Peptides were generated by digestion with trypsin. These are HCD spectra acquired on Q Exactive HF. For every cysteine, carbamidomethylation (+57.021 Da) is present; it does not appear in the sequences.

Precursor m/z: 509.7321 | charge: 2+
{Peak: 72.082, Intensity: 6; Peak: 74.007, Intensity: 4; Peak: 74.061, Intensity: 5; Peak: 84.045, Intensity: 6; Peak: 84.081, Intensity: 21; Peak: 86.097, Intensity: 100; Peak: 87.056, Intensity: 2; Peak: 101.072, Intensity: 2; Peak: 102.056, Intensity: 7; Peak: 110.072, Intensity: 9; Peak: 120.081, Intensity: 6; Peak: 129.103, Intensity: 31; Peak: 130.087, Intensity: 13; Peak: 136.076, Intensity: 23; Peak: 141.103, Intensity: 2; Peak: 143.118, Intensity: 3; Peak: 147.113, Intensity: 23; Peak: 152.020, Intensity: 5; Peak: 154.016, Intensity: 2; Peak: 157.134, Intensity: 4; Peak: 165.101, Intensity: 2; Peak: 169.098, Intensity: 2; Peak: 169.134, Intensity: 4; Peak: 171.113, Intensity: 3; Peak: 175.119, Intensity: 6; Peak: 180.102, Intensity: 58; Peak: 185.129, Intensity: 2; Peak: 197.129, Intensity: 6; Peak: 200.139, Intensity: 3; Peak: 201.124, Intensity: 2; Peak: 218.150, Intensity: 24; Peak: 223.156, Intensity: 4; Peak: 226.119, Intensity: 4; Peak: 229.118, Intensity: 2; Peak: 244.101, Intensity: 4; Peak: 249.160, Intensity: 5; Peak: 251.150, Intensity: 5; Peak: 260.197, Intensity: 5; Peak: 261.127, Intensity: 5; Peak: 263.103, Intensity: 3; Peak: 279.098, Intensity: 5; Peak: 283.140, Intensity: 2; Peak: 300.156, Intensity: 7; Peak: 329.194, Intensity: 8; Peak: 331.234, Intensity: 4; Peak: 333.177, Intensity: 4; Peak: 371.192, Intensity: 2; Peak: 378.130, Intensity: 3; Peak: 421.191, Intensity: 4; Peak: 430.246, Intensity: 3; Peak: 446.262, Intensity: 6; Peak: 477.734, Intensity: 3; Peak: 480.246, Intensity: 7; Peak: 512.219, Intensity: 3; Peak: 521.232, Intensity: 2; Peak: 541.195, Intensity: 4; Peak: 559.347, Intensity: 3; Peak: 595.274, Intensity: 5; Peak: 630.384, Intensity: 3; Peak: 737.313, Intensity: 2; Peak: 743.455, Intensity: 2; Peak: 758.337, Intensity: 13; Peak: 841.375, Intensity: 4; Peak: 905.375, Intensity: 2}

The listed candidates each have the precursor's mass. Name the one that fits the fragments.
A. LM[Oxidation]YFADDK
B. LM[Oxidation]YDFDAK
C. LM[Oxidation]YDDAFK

B fits best.

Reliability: 0.99
Fragment assignments:
86.097,immonium L/I
129.103,y1-H2O
218.150,y2
136.076,immonium Y
147.113,y1
84.081,immonium K-NH3
758.337,y6
130.087,y1-NH3
480.246,y4
197.129,b2-CH4SO
120.081,immonium F
595.274,y5
261.127,b2
279.098,int(YD)
333.177,y3
841.375,y7-CH4SO
541.195,int(YDFD)
263.103,int(DF)
200.139,y2-H2O
477.734,precursor-CH4SO++
378.130,int(DFD)
905.375,y7
737.313,b6-CH4SO
201.124,y2-NH3